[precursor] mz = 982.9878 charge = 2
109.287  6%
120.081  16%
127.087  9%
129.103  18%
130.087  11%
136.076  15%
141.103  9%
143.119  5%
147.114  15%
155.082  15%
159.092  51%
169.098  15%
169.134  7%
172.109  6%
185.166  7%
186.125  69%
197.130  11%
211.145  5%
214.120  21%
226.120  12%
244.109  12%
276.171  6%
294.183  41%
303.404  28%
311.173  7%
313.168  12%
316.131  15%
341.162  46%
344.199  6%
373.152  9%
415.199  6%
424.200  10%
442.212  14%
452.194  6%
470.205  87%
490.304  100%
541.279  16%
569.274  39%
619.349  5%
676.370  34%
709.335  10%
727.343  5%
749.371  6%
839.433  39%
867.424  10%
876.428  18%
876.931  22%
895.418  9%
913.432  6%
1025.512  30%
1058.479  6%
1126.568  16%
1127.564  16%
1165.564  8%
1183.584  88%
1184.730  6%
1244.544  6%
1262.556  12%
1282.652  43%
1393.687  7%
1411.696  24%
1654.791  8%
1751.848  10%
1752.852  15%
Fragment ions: 147.114 (y1 +K) | 294.183 (y2 +F) | 490.304 (y4 +PV) | 619.349 (y5 +E) | 676.370 (y6 +G) | 839.433 (y7 +Y) | 1025.512 (y8 +W) | 1126.568 (y9 +T) | 1183.584 (y10 +G) | 1282.652 (y11 +V) | 1411.696 (y12 +E) | 1654.791 (y14 +GW) | 1751.848 (y15 +P) | 876.428 (y15^2+) | 214.120 (b2 +NV) | 311.173 (b3 +P) | 129.103 (y1-H2O) | 130.087 (y1-NH3) | 276.171 (y2-H2O) | 1165.564 (y10-H2O) | 1393.687 (y12-H2O) | 867.424 (y15-H2O^2+) | 186.125 (a2) | 127.087 (internal PG-CO) | 155.082 (internal PG) | 169.134 (internal VP-CO) | 197.130 (internal VP) | 244.109 (internal GW) | 316.131 (internal WE) | 341.162 (internal PGW) | 344.199 (internal PVF) | 373.152 (internal GWE) | 415.199 (internal WEV) | 470.205 (internal PGWE) | 569.274 (internal PGWEV) | 120.081 (imm(F)) | 136.076 (imm(Y)) | 159.092 (imm(W)) | 876.931 (y15^2+ isotope) | 1127.564 (y9 isotope) | 1752.852 (y15 isotope)
Candidate sequences:
* NVPGWEVGTWYGEPVFK [confident]
Mods: none | Theoretical neutral mass: 1963.9468 Da | Explained intensity: 83% | Cleavages seen: 13 of 16 | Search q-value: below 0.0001 | From protein: NADH dehydrogenase [ubiquinone] 1 alpha subcomplex subunit 13 (ND-B16.6, Q9W402) | Taxon: Drosophila melanogaster | Order not fixed by the main ion series: N1-V2, G4-W5, P14-V15

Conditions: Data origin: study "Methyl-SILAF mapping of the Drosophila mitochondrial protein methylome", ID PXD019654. The sample material stems from Drosophila melanogaster. The proteins had been digested by trypsin. Fragmentation used: HCD.